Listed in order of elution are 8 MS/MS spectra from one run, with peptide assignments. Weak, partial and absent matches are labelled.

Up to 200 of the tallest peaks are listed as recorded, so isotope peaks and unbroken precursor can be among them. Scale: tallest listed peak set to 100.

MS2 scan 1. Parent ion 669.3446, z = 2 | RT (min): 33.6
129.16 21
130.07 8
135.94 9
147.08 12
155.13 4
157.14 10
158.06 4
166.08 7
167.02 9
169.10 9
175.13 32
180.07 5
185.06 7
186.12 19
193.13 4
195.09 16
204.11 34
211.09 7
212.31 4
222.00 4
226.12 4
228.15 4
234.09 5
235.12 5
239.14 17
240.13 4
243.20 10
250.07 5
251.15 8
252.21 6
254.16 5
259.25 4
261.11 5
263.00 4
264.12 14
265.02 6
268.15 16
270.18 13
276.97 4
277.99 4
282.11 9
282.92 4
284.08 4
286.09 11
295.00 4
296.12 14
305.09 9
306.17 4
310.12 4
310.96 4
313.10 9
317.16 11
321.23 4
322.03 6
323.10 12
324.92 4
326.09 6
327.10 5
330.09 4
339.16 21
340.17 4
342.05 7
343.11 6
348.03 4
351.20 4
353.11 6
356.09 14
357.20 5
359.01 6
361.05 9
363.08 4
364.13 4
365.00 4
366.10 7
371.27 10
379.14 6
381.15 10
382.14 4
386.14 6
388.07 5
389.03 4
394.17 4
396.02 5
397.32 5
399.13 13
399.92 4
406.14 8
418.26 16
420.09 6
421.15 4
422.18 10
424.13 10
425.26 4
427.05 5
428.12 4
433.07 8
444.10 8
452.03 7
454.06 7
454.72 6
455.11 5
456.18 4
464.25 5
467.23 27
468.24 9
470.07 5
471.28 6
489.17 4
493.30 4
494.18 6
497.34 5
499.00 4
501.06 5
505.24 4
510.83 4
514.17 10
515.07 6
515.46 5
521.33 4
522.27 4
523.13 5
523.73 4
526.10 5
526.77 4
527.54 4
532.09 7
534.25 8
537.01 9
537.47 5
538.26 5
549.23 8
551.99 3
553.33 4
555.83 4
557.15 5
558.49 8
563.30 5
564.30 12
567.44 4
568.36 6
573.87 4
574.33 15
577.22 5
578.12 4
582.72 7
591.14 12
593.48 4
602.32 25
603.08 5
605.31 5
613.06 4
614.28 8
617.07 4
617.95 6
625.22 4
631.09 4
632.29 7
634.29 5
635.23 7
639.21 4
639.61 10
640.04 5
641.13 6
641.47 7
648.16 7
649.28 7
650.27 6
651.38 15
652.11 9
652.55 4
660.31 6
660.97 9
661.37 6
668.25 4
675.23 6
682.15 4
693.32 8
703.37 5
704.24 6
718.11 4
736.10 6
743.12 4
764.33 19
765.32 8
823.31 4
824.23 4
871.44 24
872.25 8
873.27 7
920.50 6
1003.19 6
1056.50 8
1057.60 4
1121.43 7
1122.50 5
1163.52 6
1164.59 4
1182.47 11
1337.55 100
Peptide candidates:
  [Carbamyl]-THGQPATPSTIGK (fairly high)
Chemical formula: C56H92N18O20 | Calculated monoisotopic mass: 1336.6735 Da | Precursor mass error: +0.8 ppm | Intensity explained: 19%
Fragment assignments: 204.11 is y2, 467.23 is b4, 602.32 is y6, 871.44 is y9, 339.16 is b3, 129.16 is y1-H2O, 186.12 is y2-H2O, 418.26 is y4, 264.12 is b2-H2O, 564.30 is b5, 147.08 is y1, 317.16 is y3, 468.24 is b4 M+1, 282.11 is b2, 872.25 is y9 M+1, 635.23 is b6, 920.50 is b9, 254.16 is a2, 703.37 is y7, 505.24 is y5

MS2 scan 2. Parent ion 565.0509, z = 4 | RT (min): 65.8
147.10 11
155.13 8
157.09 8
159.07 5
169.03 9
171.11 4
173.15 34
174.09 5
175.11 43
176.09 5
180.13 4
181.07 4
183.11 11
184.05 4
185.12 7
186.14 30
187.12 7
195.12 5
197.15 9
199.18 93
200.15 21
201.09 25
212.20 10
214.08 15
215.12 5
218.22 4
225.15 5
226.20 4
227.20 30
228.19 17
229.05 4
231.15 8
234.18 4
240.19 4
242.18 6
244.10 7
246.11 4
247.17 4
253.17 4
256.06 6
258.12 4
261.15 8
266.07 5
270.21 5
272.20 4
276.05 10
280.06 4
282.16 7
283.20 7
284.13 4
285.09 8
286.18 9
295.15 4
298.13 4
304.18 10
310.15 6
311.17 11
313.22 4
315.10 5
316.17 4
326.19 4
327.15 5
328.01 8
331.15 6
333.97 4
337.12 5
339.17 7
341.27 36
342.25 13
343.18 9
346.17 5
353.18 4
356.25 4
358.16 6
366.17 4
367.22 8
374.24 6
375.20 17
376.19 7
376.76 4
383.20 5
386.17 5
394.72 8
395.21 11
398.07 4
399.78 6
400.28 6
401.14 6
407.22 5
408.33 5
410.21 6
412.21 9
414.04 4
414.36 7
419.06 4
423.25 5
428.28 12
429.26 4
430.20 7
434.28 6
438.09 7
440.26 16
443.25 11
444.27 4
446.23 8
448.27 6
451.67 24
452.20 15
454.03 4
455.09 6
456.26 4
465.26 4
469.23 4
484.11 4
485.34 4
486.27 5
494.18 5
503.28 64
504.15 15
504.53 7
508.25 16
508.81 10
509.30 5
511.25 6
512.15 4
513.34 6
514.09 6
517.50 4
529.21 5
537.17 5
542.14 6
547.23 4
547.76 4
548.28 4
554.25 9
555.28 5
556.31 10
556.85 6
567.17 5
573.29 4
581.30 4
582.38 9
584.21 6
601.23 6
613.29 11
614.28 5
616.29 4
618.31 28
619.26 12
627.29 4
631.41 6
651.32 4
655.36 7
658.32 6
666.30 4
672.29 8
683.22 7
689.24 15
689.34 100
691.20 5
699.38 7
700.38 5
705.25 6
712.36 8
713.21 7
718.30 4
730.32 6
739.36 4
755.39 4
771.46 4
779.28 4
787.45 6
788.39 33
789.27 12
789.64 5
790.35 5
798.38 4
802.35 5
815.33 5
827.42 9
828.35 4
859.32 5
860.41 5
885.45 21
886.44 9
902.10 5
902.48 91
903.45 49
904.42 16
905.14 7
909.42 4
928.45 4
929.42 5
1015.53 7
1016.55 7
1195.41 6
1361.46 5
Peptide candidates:
  NLIVSR[Deamidated]SYAHQGAGWIINTR (very low)
  ENRRLILDGGVDTTNDISLR (very low)
  NLIVSRSYAHQ[Deamidated]GAGWIINTR (very low)
Fragment assignments for the first candidate: 503.28 is y4, 175.11 is y1, 341.27 is b3, 440.26 is b4, 504.15 is y4 M+1, 443.25 is b12+++, 276.05 is y2, 157.09 is y1-H2O, 159.07 is imm(W), 313.22 is a3, 616.29 is y5, 771.46 is b7

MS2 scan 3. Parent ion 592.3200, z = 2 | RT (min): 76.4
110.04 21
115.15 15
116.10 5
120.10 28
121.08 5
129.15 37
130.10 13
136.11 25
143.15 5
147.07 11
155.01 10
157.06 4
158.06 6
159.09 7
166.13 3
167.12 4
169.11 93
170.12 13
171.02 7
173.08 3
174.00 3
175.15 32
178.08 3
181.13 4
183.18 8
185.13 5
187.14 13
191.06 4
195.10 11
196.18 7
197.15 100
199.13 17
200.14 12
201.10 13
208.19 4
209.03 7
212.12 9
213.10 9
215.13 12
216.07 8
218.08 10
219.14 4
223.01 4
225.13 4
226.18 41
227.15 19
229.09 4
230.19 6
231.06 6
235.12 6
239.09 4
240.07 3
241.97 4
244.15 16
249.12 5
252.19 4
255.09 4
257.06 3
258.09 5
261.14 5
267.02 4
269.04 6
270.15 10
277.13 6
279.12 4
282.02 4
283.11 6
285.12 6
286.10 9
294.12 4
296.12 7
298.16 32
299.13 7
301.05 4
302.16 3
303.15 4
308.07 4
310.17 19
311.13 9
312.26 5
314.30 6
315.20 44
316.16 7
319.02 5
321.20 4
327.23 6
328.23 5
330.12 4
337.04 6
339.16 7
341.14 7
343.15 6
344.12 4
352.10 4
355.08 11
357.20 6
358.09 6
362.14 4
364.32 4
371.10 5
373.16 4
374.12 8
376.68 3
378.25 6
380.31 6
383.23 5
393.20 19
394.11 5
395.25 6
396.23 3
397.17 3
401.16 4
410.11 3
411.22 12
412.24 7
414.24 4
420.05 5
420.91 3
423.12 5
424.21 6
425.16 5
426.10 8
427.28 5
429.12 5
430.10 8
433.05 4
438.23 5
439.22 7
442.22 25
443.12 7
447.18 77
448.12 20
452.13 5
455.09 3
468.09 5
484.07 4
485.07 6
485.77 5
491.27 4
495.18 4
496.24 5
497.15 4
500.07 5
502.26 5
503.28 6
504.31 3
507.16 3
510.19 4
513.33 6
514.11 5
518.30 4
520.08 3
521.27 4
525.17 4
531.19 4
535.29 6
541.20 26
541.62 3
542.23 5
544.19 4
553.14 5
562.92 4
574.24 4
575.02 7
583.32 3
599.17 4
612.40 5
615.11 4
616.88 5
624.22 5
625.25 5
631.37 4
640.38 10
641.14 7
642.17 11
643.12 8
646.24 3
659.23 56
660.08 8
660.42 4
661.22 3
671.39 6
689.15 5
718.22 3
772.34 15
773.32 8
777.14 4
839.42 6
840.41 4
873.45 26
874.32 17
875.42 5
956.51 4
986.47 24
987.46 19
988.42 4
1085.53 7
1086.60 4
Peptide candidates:
  PVITLPDGSQR with an M+1 precursor (very low)
  PVITLPDGSQ[Deamidated]R (very low)
A deamidated peptide is hard to tell from a heavier isotope of the unmodified one.
Fragment assignments for the first candidate: 197.15 is b2, 169.11 is a2, 447.18 is y4, 659.23 is y6, 175.15 is y1, 873.45 is y8, 986.47 is y9, 448.12 is y4 M+1, 393.20 is b4-H2O, 310.17 is b3, 987.46 is y9 M+1, 874.32 is y8 M+1, 772.34 is y7, 411.22 is b4, 286.10 is y2-NH3, 660.08 is y6 M+1, 773.32 is y7 M+1, 1085.53 is y10, 383.23 is a4, 394.11 is b4-H2O M+1, 544.19 is y5-H2O, 303.15 is y2, 1086.60 is y10 M+1

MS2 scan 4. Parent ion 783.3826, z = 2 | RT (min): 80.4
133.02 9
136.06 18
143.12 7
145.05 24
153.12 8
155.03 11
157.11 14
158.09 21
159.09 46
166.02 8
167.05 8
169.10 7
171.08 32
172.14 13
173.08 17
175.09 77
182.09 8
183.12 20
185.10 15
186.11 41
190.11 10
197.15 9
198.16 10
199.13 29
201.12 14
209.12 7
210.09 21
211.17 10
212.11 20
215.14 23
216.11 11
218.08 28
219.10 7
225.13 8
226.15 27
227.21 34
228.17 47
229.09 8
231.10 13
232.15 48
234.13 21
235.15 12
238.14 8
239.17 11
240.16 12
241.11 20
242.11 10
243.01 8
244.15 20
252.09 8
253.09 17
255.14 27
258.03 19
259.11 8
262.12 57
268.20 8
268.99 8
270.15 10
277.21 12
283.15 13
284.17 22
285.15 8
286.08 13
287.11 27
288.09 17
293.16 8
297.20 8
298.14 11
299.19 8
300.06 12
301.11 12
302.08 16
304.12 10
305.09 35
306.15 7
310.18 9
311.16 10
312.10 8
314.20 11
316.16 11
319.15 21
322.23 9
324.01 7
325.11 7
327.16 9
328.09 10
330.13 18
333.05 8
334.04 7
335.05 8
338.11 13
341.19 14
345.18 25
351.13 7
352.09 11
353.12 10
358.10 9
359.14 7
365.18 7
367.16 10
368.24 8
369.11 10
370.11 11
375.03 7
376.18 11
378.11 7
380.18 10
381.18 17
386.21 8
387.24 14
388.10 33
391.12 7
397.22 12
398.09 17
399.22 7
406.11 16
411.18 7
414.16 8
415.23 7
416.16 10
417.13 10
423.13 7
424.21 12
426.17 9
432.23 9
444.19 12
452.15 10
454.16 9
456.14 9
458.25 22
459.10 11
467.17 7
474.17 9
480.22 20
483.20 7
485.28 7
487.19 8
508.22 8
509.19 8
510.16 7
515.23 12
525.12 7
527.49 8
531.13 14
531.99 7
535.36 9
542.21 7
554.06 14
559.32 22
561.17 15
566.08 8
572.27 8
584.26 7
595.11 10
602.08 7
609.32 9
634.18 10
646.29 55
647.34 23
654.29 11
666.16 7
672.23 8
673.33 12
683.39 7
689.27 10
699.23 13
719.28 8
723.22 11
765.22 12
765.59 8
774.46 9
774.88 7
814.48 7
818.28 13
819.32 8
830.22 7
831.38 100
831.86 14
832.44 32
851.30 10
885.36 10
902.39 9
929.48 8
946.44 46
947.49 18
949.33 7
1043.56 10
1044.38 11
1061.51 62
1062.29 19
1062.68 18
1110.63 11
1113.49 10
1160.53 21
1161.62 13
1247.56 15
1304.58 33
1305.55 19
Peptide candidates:
  TC[Carbamidomethyl]GSVDDGKSTLIGR (high)
Chemical formula: C62H108N20O25S | Calculated monoisotopic mass: 1564.7515 Da | Precursor mass error: -0.6 ppm | Intensity explained: 28%
Fragment assignments: 831.38 is y8, 175.09 is y1, 1061.51 is y10, 262.12 is b2, 646.29 is y6, 232.15 is y2, 946.44 is y9, 388.10 is b4-H2O, 1304.58 is y13, 345.18 is y3, 647.34 is y6 M+1, 458.25 is y4, 559.32 is y5, 319.15 is b3, 234.13 is a2, 158.09 is y1-NH3, 1160.53 is y11, 1305.55 is y13 M+1, 947.49 is y9 M+1, 406.11 is b4, 1247.56 is y12, 157.11 is y1-H2O, 1161.62 is y11 M+1, 327.16 is y3-H2O, 487.19 is b5-H2O, 929.48 is y9-NH3, 814.48 is y8-NH3, 378.11 is a4, 542.21 is y5-NH3

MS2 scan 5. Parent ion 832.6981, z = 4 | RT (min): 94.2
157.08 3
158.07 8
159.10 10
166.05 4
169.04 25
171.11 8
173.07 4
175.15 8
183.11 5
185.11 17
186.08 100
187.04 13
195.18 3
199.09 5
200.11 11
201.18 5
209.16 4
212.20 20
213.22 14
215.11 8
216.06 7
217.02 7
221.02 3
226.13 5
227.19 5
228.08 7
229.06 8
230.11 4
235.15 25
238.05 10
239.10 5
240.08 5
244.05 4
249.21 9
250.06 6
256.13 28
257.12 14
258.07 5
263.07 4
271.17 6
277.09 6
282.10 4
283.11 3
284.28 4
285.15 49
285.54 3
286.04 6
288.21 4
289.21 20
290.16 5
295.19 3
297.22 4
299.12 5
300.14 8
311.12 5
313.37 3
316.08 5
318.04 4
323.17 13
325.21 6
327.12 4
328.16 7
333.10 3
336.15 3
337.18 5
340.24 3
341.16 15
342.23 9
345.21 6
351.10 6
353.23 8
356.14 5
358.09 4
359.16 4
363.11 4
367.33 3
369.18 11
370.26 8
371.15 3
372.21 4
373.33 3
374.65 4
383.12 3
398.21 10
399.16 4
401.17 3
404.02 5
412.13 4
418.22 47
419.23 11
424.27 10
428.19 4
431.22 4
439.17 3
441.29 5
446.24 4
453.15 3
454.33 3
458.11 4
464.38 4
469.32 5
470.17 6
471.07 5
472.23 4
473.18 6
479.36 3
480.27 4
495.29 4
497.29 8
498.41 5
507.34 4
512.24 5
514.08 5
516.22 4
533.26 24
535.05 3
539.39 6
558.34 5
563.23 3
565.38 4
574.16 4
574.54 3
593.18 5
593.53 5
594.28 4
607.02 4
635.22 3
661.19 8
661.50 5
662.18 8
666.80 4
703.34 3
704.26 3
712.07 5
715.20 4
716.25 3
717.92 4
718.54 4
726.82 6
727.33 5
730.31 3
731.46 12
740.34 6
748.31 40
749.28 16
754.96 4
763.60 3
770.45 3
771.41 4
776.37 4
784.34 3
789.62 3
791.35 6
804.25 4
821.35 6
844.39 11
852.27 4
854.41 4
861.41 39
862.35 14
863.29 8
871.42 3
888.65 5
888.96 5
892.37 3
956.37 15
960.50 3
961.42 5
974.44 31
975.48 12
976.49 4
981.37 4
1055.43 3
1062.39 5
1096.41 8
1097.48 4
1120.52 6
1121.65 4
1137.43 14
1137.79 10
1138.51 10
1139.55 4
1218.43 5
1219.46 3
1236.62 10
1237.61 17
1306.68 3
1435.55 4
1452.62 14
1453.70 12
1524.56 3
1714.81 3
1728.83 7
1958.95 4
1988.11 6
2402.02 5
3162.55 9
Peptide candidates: no reliable match

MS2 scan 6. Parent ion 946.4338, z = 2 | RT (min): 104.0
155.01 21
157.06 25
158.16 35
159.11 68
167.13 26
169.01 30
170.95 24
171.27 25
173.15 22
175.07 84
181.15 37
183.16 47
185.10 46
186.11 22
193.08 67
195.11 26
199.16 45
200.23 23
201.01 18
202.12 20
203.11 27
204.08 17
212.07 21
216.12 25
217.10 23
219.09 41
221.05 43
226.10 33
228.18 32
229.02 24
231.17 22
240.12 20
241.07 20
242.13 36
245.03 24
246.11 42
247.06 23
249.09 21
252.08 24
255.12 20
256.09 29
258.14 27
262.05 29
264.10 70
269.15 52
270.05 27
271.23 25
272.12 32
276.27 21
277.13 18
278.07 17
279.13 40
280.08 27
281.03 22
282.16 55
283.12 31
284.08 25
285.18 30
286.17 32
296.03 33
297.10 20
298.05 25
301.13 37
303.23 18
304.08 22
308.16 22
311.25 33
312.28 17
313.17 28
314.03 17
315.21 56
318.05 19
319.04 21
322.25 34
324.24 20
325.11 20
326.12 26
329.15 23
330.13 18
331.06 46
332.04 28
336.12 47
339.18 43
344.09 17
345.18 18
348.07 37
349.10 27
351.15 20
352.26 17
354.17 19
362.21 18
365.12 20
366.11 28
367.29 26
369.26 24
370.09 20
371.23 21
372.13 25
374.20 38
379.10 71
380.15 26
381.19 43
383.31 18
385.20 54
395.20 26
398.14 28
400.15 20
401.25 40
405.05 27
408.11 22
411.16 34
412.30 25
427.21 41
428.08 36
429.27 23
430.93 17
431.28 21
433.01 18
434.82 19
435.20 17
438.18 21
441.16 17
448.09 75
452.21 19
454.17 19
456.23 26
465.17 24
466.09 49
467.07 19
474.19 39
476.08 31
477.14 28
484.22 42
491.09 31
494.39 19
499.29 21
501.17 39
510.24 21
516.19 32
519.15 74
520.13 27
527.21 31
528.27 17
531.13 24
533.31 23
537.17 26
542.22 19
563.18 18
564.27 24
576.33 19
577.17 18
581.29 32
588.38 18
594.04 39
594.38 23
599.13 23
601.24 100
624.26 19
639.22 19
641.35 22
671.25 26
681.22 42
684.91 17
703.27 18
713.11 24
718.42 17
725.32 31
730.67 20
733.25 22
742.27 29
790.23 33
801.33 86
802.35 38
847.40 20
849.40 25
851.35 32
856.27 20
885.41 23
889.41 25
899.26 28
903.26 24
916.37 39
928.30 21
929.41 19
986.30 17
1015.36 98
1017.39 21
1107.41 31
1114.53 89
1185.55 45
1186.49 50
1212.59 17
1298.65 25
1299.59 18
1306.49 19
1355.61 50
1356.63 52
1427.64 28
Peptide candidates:
  [Carbamyl]-GYDSAGLAVVDAEGHMTR (fairly high)
Chemical formula: C78H122N24O29S | Calculated monoisotopic mass: 1890.8530 Da | Precursor mass error: +0.0 ppm | Intensity explained: 22%
Fragment assignments: 601.24 is y5, 1015.36 is y9, 1114.53 is y10, 801.33 is y7, 175.07 is y1, 448.09 is b4-H2O, 519.15 is b5-H2O, 379.10 is b3, 264.10 is b2, 1356.63 is y13 M+1, 1355.61 is y13, 466.09 is b4, 1185.55 is y11, 916.37 is y8, 594.04 is b6, 802.35 is y7 M+1, 520.13 is b5-H2O M+1, 258.14 is y2-H2O, 537.17 is b5, 380.15 is b3 M+1, 157.06 is y1-H2O, 1298.65 is y12, 276.27 is y2, 351.15 is a3, 467.07 is b4 M+1, 1299.59 is y12 M+1

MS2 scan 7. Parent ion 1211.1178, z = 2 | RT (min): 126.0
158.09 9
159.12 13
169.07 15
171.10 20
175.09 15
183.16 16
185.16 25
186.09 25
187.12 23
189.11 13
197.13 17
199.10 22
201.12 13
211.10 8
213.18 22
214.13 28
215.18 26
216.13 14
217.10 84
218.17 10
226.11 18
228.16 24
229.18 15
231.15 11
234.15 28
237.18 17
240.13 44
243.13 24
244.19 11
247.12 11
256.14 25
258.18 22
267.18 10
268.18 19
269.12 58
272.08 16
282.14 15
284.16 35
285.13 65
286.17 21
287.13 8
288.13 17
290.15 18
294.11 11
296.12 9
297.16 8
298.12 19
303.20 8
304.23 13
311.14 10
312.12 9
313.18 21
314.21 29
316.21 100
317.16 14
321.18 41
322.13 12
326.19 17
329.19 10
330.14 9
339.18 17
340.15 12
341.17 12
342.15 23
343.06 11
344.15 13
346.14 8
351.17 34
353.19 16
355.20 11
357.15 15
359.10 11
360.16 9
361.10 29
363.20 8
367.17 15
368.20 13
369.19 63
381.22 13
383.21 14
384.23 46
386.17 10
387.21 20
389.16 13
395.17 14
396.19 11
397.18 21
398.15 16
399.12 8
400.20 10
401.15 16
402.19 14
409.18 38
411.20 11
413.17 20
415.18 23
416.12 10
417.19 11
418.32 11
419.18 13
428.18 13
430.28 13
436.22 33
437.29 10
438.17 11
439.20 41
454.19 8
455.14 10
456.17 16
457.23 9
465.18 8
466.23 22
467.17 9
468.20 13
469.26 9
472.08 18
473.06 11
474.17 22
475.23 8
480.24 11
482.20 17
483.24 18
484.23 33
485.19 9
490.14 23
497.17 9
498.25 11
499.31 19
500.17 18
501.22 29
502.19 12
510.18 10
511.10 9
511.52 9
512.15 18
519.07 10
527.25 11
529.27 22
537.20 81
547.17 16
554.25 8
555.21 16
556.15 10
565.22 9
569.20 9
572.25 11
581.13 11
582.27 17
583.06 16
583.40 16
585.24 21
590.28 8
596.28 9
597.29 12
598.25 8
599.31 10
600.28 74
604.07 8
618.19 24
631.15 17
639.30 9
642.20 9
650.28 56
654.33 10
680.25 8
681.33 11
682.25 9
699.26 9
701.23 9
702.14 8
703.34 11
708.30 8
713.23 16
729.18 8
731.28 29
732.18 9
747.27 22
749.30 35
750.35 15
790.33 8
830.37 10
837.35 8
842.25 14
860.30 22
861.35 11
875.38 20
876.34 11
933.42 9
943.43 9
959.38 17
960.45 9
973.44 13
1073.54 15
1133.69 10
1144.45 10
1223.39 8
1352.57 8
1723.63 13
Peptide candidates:
  TDVVNAVLEKEC[Carbamidomethyl]EAIVLTDSSK with an M+1 precursor (high)
Chemical formula: C102H174N26O39S | Calculated monoisotopic mass: 2419.2152 Da | Intensity explained: 23%
Fragment assignments: 316.21 is b3, 217.10 is b2, 537.20 is y5, 600.28 is b6, 650.28 is y6, 321.18 is y3, 749.30 is y7, 436.22 is y4, 501.22 is a5, 234.15 is y2, 415.18 is b4, 199.10 is b2-H2O, 529.27 is b5, 397.18 is b4-H2O, 387.21 is a4, 298.12 is b3-H2O, 512.15 is b5-NH3, 288.13 is a3, 582.27 is b6-H2O, 750.35 is y7 M+1, 189.11 is a2, 419.18 is y4-NH3, 681.33 is b7-H2O, 437.29 is y4 M+1, 303.20 is y3-H2O, 680.25 is b12++

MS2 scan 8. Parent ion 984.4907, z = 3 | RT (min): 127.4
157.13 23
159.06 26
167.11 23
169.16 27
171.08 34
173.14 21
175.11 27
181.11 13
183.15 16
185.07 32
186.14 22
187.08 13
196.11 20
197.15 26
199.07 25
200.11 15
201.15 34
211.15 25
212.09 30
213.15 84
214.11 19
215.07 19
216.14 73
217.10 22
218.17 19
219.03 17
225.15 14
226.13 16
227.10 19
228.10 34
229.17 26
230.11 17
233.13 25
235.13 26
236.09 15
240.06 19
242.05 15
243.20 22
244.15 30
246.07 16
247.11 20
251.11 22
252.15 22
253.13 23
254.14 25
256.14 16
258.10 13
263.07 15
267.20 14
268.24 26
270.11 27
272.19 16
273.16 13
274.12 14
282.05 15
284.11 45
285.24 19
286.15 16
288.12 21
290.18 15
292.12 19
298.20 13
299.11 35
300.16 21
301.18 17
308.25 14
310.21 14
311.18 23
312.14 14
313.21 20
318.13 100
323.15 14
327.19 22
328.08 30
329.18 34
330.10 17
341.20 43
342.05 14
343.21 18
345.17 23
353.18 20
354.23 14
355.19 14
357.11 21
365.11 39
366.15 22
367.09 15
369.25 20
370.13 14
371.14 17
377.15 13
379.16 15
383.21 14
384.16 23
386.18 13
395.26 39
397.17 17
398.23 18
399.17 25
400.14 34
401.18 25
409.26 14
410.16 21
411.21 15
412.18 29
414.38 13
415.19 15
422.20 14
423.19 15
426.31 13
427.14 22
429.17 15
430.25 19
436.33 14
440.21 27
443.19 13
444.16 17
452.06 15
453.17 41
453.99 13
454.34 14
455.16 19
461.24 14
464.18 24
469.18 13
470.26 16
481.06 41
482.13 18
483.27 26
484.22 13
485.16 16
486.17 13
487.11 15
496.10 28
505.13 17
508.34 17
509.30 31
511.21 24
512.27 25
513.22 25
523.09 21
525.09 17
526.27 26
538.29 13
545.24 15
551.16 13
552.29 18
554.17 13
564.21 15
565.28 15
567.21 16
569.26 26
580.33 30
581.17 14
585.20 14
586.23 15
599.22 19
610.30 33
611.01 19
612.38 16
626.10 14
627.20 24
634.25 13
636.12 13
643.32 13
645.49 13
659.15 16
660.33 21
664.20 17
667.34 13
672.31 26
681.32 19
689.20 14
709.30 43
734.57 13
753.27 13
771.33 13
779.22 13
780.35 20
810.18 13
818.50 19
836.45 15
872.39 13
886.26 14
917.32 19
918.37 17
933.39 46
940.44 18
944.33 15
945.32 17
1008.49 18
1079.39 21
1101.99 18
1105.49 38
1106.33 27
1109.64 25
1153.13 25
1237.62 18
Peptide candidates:
  RKDLTFGN[Deamidated]GDPNSTSGFLVPGYYVFAK (fairly high)
Chemical formula: C136H199N33O41 | Calculated monoisotopic mass: 2950.4501 Da | Precursor mass error: +0.0 ppm | Intensity explained: 6%
Fragment assignments: 933.39 is b8, 365.11 is y3, 1105.49 is b10, 400.14 is b3, 1106.33 is b10 M+1, 464.18 is y4, 627.20 is y5, 818.50 is y15++ or b7, 944.33 is y8

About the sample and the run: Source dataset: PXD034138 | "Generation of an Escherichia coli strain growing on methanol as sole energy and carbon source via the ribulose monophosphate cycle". The sample was prepared from Escherichia coli. Sample conditions: material: cells. Protein cleavage by trypsin. Recorded on Orbitrap Fusion Lumos. Low-resolution MS/MS; allow 0.5 m/z on fragment masses.